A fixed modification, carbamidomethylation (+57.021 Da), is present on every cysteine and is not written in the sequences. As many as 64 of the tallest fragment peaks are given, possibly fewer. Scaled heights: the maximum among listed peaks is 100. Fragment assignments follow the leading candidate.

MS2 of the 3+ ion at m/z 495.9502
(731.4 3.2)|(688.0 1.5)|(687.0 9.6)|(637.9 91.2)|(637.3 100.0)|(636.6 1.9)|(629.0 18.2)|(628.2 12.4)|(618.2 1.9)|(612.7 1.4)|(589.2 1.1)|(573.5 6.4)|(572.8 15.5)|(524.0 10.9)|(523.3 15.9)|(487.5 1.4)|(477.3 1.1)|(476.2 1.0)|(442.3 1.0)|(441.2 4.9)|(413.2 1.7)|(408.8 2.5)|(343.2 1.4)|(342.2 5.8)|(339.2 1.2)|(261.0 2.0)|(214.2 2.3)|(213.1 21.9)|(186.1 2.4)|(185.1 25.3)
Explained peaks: y12 2+ 637.3, a2 185.1, b2 213.1, y10 2+ 523.3, y11 2+ 572.8, y12-H2O 2+ 628.2, y13 2+ 687.0, b3 342.2, b4 441.2, y7 2+ 408.8, b4 isotope 442.3
Proposed sequence: LVEVGGDVQLHSVK(+6.02) [confident]
Chemical formula: C59[13C]6H110N18O21
Precursor mass error: -0.4 ppm
Share of listed intensity explained: 59%
Backbone bonds with an ion: 5 of 13
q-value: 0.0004
Source protein: Galectin (Lgals7, Q9CRB1)
Protein positions: 121-134
Taxon: Mus musculus
Observed mass: 1484.829 Da
Order not shown by the fragments: G5-D7, V8-K14

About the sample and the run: Organism of origin: Mus musculus. The sample: treatment: pulsed SILAC heavy lysine diet. Cleavage enzyme: trypsin. Fragmentation mode: CID. Fragment m/z values are accurate only to about 0.5.